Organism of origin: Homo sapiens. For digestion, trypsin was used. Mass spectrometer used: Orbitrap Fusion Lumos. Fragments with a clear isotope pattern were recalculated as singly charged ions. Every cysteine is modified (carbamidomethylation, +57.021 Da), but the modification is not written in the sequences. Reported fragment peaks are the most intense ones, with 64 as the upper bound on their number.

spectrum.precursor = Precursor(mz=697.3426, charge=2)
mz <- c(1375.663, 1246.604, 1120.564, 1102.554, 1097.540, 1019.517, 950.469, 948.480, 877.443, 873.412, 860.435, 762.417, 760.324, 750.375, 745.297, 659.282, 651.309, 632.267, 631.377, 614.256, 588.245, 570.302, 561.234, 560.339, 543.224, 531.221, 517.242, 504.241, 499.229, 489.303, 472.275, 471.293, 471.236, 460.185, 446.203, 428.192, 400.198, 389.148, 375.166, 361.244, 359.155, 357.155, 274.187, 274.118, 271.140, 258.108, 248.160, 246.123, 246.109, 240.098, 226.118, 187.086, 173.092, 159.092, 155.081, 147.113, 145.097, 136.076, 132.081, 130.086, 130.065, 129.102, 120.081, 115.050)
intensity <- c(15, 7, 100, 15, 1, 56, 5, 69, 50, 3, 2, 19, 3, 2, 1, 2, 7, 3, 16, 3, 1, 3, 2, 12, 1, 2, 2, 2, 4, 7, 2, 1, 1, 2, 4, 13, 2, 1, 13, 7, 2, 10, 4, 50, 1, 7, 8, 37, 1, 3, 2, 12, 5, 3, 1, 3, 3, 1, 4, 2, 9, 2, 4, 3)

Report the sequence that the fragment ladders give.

Precursor m/z 697.3426 at 2+ works out to 1392.671 Da neutral mass.

Stepping through the y ions from the C-terminus, beginning from water plus a proton (19.018):
y1 147.113: +128.095 = K
y2 248.160: +101.047 = T
y3 361.244: +113.084 = L/I
y4 489.303: +128.059 = Q
y5 560.339: +71.036 = A
y6 631.377: +71.038 = A
y7 762.417: +131.040 = M
y8 877.443: +115.026 = D
y9 948.480: +71.037 = A
y10 1019.517: +71.037 = A
y11 1120.564: +101.047 = T
Intact peptide (MH+) less the final y ion: 273.11 = tentatively C(+57.02) + L/I, or S + W, order unknown

b series, N-terminal residue first, counted from a proton (1.007):
b2 274.118: +273.111 = tentatively C(+57.02) + L/I, or S + W, order unknown
b3 375.166: +101.048 = T
b4 446.203: +71.037 = A
b5 517.242: +71.039 = A
b6 632.267: +115.025 = D

From these steps alone: (273.111 Da)TAADMAAQLTK. Mass does not tell L from I, so L stands for either.

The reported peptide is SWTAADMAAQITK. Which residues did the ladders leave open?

Gap 273.111 -> SW (273.111)
The whole peptide comes to 1392.671 Da, against 1392.671 measured.

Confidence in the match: high
Assignments: y(1)-H2O = 129.10, y(1)-NH3 = 130.09, int. TA-CO = 145.10, y(1) = 147.11, int. TA-H2O = 155.08, W immonium = 159.09, int. TA = 173.09, a(2) = 246.12, y(2) = 248.16, int. AAD = 258.11, int. AAQ = 271.14, b(2) = 274.12, b(3)-H2O = 357.16, int. TAAD = 359.16, y(3) = 361.24, b(3) = 375.17, int. AADM = 389.15, b(4)-H2O = 428.19, b(4) = 446.20, y(4)-H2O = 471.29, y(4)-NH3 = 472.28, y(4) = 489.30, b(5)-H2O = 499.23, b(5) = 517.24, y(5) = 560.34, b(6)-H2O = 614.26, y(6) = 631.38, b(6) = 632.27, b(7)-H2O = 745.30, y(7) = 762.42, y(8) = 877.44, y(9) = 948.48, y(10) = 1019.52, y(11)-H2O = 1102.55, y(11) = 1120.56